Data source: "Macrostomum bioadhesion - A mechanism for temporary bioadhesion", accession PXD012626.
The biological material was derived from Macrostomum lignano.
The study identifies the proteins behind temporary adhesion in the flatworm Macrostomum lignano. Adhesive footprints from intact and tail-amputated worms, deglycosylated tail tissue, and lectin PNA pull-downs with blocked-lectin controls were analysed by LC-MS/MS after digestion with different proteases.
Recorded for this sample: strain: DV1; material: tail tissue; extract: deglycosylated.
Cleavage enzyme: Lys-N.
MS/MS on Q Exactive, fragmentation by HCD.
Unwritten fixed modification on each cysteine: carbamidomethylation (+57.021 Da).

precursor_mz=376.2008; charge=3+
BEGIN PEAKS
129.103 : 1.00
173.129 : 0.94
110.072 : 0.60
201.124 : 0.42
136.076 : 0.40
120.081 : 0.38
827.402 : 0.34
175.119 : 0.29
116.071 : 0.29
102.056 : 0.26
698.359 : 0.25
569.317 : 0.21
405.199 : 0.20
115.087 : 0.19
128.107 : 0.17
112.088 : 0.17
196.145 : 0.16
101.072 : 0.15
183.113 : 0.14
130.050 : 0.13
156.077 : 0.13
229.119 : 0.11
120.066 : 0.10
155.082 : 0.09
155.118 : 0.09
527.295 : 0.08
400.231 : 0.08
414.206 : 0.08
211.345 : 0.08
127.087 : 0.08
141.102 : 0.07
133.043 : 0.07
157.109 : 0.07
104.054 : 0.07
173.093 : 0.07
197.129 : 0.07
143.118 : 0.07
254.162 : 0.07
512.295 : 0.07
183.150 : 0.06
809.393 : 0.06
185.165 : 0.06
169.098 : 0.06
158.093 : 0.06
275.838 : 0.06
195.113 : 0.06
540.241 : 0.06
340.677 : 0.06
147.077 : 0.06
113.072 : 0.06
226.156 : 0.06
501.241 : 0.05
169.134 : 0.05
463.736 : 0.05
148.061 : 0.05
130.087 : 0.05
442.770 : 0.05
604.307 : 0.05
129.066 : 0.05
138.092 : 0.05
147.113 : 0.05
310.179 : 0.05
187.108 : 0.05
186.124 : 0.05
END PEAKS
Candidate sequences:
1. VTVEEGHRLS (confidence 99%)
Modified residues: none; Molecular formula: C47H79N15O17; Mass error: +2.4 ppm; Explained intensity: 40%; Bonds covered: 5 of 9; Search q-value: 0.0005; Neutral mass: 1125.581 Da; Peptide ends: one end was not made by the enzyme
Ion assignments:
ion	m/z
a2	173.129
immonium H	110.072
b2	201.124
y7	827.402
immonium E	102.056
y6	698.359
y5	569.317
y7-H2O(2+)	405.199
immonium R-NH3	112.088
b2-H2O	183.113
y7(2+)	414.206
y4	512.295
y7-H2O	809.393
y6-H2O(2+)	340.677
y8(2+)	463.736